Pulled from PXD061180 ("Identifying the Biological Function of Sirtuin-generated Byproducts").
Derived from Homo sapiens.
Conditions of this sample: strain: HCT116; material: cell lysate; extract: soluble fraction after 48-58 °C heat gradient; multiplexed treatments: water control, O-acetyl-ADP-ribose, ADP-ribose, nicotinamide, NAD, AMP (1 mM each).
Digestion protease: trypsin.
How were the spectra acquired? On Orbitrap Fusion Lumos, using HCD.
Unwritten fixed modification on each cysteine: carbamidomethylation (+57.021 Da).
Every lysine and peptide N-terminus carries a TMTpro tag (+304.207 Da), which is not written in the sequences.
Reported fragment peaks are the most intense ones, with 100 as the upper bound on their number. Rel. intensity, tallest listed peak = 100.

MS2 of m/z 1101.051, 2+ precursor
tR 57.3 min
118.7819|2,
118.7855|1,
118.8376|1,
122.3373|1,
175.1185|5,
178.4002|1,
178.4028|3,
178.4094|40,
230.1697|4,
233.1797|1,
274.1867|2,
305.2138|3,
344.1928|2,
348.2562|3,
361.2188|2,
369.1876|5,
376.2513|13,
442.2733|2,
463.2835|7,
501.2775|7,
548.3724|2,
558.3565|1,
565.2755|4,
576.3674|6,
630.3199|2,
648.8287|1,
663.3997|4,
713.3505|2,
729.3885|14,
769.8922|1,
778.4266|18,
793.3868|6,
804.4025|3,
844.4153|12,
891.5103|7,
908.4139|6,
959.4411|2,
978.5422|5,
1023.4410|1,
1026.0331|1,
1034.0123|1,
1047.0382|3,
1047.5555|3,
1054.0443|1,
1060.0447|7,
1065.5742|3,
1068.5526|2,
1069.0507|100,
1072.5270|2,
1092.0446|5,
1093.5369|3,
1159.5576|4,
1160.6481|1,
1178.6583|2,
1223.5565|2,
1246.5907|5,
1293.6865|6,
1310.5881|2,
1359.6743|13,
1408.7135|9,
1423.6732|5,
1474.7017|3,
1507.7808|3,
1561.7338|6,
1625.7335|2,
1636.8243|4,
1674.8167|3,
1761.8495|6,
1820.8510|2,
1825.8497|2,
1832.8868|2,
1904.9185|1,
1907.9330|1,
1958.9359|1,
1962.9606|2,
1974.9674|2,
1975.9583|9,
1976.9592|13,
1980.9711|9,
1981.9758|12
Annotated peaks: 175.1185 -> y1, 274.1867 -> y2, 361.2188 -> y3, 565.2755 -> y5, 793.3868 -> y7, 908.4139 -> y8, 1023.4410 -> y9, 1223.5565 -> y11, 1310.5881 -> y12, 1423.6732 -> y13, 1625.7335 -> y15, 1825.8497 -> y17, 376.2513 -> b1, 463.2835 -> b2, 576.3674 -> b3, 663.3997 -> b4, 778.4266 -> b5, 891.5103 -> b6, 978.5422 -> b7, 1065.5742 -> b8, 1178.6583 -> b9, 1293.6865 -> b10, 1408.7135 -> b11, 1507.7808 -> b12, 1636.8243 -> b13, 344.1928 -> y3-NH3, 501.2775 -> y5-CH4SO, 630.3199 -> y6-CH4SO, 729.3885 -> y7-CH4SO, 844.4153 -> y8-CH4SO, 959.4411 -> y9-CH4SO, 1072.5270 -> y10-CH4SO, 1159.5576 -> y11-CH4SO, 1246.5907 -> y12-CH4SO, 1359.6743 -> y13-CH4SO, 1474.7017 -> y14-CH4SO, 1561.7338 -> y15-CH4SO, 1674.8167 -> y16-CH4SO, 1761.8495 -> y17-CH4SO, 558.3565 -> b3-H2O, 1047.5555 -> b8-H2O, 1160.6481 -> b9-H2O, 348.2562 -> a1, 548.3724 -> a3, 1069.0507 -> precursor-CH4SO 2+, 1092.0446 -> precursor-H2O 2+, 305.2138 -> whole tag
Rank 1: ASLSDLSSLDDVEGM[Oxidation]SVR (confidence 99%)
Calculated mass: 2200.0854 Da
Intensity explained: 70%
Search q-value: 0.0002
Taxon: Homo sapiens
Observed mass: 2200.087 Da
Order not fixed by the main ion series: G14-M15